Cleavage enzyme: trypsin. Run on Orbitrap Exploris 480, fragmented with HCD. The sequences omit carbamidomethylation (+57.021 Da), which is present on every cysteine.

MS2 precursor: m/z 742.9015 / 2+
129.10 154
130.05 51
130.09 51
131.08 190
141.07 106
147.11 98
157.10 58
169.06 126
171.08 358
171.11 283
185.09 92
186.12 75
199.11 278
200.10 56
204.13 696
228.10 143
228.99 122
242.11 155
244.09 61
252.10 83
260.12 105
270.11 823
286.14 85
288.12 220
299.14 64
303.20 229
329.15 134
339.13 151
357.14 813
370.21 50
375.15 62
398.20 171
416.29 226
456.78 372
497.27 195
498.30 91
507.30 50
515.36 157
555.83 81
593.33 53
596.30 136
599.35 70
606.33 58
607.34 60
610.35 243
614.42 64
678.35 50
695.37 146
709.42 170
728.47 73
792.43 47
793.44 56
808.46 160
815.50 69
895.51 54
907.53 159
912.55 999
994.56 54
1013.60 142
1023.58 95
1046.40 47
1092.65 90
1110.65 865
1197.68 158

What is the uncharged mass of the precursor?
With 1.00728 as the proton mass, (m/z − 1.00728) × 2 = 1483.788 Da.

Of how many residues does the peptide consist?
It contains 15 residues.

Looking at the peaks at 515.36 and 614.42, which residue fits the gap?
The residue mass of valine (V) is 99.07, which matches the gap of 99.06.

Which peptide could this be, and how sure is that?
1. (+42.01)-SGTSPTPSNVVLVGK 99%

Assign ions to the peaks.
- y1, 147.11
- y2, 204.13
- y3, 303.20
- y4, 416.29
- y5, 515.36
- y6, 614.42
- y7, 728.47
- y8, 815.50
- y9, 912.55
- y9^2, 456.78
- y10, 1013.60
- y10^2, 507.30
- y11, 1110.65
- y11^2, 555.83
- y12, 1197.68
- y12^2, 599.35
- b1, 130.05
- b3, 288.12
- b4, 375.15
- y1-18, 129.10
- y1-17, 130.09
- y2-18, 186.12
- y10-18^2, 498.30
- y11-18, 1092.65
- b2-18, 169.06
- b3-18, 270.11
- b4-18, 357.14
- a3, 260.12
- internal VG, 157.10
- internal PT-28, 171.11
- internal SP, 185.09
- internal PT, 199.11
- internal TSP, 286.14
- internal PSN, 299.14
- internal PSNV, 398.20
- internal PSNVV, 497.27
- internal PTPSNV, 596.30
- internal PSNVVL, 610.35